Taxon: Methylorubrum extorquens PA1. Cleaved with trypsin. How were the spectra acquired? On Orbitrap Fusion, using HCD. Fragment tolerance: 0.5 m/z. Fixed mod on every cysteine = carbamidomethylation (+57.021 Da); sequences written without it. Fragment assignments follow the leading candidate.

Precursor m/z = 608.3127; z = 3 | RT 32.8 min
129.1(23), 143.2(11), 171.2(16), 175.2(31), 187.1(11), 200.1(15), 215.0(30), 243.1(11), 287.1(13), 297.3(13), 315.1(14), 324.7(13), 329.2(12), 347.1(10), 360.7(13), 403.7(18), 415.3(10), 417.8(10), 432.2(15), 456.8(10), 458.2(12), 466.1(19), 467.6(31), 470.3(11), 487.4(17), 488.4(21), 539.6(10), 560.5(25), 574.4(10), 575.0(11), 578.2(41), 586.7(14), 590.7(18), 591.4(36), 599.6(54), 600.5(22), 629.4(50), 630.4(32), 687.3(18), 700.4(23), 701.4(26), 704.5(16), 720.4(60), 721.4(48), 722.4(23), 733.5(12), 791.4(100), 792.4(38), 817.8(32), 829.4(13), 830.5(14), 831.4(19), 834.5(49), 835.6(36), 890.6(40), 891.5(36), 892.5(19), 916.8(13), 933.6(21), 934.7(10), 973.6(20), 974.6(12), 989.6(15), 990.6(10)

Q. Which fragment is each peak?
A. 175.2 (y1); 187.1 (a2); 360.7 (y5++); 415.3 (y3-NH3); 417.8 (b8++); 432.2 (y3); 467.6 (b9++); 720.4 (y5); 791.4 (y6); 792.4 (y6 M+1); 834.5 (b8); 890.6 (y7); 933.6 (b9); 934.7 (b9 M+1); 989.6 (y8); 990.6 (y8 M+1)

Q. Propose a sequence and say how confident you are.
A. ITHNPTGIVVACQQER (0.99)

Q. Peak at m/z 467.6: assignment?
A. m/z 467.6 = b9++; the first 9 residues (ITHNPTGIV), charge 2+.

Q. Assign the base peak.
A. The ion at m/z 791.4 is y6, corresponding to the last 6 residues (ACQQER), charge 1+.